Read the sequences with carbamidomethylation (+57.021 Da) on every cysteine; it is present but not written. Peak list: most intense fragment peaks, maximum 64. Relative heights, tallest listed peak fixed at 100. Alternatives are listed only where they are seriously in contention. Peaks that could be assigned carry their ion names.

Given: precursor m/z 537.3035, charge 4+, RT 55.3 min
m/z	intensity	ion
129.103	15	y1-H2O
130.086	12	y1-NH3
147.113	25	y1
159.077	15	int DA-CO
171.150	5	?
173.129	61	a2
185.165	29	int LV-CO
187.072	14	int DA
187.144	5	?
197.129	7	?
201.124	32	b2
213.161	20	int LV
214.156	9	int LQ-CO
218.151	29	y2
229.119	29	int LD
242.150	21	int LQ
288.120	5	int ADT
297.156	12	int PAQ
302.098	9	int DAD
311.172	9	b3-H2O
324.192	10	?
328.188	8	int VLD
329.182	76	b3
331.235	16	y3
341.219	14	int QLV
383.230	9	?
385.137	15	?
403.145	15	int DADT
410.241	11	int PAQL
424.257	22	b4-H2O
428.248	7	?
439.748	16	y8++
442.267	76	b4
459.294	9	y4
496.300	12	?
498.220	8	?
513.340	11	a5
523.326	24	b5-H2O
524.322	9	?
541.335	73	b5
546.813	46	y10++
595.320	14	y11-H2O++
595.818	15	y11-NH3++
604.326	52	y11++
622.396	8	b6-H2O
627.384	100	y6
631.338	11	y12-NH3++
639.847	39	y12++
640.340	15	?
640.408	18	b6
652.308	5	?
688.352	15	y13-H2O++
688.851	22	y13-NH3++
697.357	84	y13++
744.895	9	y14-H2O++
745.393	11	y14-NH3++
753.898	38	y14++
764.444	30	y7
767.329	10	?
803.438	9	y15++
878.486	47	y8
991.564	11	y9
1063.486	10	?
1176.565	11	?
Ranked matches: {"SLQLVVLDADTINHPAQLAK": 0.99}
PTMs: none
Theoretical neutral mass: 2145.1794 Da
Bond coverage: 17 of 19
Protein match: Voltage-dependent L-type calcium channel subunit beta-3 (CACNB3, P54284)
Residues: 263-282
Taxon: Homo sapiens
Observed mass: 2145.185 Da
Residues whose order the peaks leave open: S1-L2, P15-A16

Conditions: In terms of species, the sample is from Homo sapiens. The protease here was trypsin. The fragmentation method was HCD.